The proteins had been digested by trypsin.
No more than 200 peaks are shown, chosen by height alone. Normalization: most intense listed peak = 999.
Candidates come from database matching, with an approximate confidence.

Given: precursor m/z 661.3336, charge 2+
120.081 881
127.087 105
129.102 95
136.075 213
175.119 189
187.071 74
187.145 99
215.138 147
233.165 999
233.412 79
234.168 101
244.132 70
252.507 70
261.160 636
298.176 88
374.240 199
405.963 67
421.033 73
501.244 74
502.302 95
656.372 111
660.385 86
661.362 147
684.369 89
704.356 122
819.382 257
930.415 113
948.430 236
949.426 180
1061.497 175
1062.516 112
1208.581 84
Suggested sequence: IFIEDSDQNLK (99%)
Modifications: none
Chemical formula: C58H92N14O21
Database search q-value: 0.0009
Source protein: AP-3 complex subunit delta (PTSG_05451, F2UB91)
Protein positions: 291-301
Protein's organism: Salpingoeca rosetta
Observed mass: 1320.653 Da
Marked peaks:
- 120.081: Imm-F
- 129.102: y1-H2O
- 233.165: a2
- 234.168: a2+i
- 261.160: b2
- 374.240: b3
- 502.302: y4
- 704.356: y6
- 819.382: y7
- 930.415: b8-H2O
- 948.430: b8
- 949.426: b8+i
- 1061.497: y9
- 1208.581: y10